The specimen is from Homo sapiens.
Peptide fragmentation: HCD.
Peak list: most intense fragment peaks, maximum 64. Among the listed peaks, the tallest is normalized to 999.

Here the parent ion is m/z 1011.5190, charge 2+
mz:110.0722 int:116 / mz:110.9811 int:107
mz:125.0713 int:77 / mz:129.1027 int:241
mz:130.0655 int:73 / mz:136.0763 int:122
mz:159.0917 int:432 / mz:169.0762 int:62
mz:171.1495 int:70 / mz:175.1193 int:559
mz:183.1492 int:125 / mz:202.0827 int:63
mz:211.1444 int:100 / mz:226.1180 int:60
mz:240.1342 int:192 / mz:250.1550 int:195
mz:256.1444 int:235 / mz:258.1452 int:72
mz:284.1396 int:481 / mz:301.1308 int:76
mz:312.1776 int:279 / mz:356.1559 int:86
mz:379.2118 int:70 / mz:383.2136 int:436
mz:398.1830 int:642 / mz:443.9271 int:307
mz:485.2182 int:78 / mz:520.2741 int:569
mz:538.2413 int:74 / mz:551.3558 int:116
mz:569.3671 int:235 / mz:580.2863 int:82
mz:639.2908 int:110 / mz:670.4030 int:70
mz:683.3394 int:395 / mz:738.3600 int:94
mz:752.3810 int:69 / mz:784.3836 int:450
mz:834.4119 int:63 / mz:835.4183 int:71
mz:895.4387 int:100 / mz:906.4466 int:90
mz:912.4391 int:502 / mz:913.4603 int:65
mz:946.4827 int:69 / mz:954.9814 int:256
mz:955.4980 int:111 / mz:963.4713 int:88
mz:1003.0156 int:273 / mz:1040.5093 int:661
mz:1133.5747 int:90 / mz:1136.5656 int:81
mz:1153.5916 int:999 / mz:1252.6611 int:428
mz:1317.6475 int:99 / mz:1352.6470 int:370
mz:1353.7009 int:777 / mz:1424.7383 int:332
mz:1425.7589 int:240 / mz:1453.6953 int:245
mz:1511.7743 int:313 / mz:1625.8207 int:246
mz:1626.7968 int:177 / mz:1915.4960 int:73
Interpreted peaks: 175.12 is y1 +R, 312.18 is y2 +H, 383.21 is y3 +A, 520.27 is y4 +H, 683.34 is y5 +Y, 784.38 is y6 +T, 912.44 is y7 +Q, 1040.51 is y8 +Q, 1153.59 is y9 +L, 1252.66 is y10 +V, 1353.70 is y11 +T, 1424.74 is y12 +A, 1511.77 is y13 +S, 1625.82 is y14 +N, 906.45 is y15++ +W, 954.98 is y16++ +P, 211.14 is b2 +LP, 1136.57 is y9-NH3, 379.21 is b3-H2O, 580.29 is b5-H2O, 752.38 is b7-H2O, 183.15 is a2, 1003.02 is precursor-NH3++, 202.08 is NS internal, 256.14 is PW-CO internal, 284.14 is PW internal, 301.13 is WN internal, 398.18 is PWN internal, 485.22 is PWNS internal, 110.07 is immonium H, 136.08 is immonium Y, 159.09 is immonium W
Best hit: LPWNSATVLQQTYHAHR (prob. 99%)
Molecular formula: C91H136N28O25; Share of listed intensity explained: 72%; Bonds covered: 16 of 16; Protein match: Urokinase-type plasminogen activator (PLAU, P00749); Residues: 92-108; Taxon: Homo sapiens; Neutral mass: 2021.023 Da; Order taken from the database: none